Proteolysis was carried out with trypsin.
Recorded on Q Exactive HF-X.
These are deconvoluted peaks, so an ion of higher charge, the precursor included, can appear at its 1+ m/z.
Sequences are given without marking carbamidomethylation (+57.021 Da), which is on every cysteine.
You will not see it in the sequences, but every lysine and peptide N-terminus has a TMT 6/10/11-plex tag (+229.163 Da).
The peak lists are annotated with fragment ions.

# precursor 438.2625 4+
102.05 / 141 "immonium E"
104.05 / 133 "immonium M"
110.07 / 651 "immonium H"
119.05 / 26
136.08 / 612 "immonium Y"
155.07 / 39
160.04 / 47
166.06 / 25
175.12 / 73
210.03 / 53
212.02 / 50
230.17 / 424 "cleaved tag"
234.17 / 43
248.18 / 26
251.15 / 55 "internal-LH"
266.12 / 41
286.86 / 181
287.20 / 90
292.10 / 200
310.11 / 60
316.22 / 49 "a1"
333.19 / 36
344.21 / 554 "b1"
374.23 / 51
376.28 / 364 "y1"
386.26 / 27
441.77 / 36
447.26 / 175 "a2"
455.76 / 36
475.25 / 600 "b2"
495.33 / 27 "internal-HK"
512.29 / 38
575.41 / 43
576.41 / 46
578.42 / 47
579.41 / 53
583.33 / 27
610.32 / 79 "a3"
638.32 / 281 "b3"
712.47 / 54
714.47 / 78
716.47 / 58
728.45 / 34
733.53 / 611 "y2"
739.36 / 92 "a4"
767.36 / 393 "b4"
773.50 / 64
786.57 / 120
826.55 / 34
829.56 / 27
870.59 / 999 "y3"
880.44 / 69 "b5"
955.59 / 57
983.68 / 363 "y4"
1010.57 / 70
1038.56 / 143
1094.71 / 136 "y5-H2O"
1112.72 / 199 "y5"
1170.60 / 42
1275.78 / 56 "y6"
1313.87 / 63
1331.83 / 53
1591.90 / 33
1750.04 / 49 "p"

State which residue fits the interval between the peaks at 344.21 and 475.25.
Observed 131.04, residue mass 131.04, matched to methionine (M).

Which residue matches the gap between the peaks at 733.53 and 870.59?
Gap: 137.06 | Match: histidine (H) | Residue mass: 137.06

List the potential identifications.
NMYELHKK [confident]

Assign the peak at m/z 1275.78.
The signal at m/z 1275.78 is annotated y6: the last 6 residues (YELHKK), charge 1+.

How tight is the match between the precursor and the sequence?
Theoretical m/z = 438.2627, thus error = -0.4 ppm.

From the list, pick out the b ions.
b1, b2, b3, b4 and b5.

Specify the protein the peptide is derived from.
Eukaryotic translation initiation factor 3 subunit F (EIF3F, O00303), residues 155 to 162.